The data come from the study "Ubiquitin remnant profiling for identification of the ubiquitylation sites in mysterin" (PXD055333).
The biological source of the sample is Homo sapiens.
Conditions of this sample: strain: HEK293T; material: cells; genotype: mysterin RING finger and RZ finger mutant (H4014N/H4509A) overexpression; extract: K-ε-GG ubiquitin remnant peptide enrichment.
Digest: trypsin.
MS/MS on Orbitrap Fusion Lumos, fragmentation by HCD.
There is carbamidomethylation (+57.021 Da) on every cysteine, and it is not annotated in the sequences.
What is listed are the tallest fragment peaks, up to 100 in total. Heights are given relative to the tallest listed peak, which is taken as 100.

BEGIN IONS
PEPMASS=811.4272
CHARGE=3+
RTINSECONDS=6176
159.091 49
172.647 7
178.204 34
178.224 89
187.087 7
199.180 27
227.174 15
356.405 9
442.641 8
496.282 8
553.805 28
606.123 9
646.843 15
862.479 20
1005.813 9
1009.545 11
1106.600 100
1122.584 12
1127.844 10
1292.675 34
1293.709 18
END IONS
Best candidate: LLTELESPAWWPFSSK[GG]LWK
Posterior probability: 0.80
Lower-ranked matches: LLTELESPAWWPFSSKLWK[GG] [0.05]
Fragment assignments (top candidate):
1106.600  y8
159.091  imm W
1292.675  y9
553.805  y8++
199.180  a2
862.479  y6
227.174  b2
646.843  y9++
1122.584  b10-H2O
1009.545  y7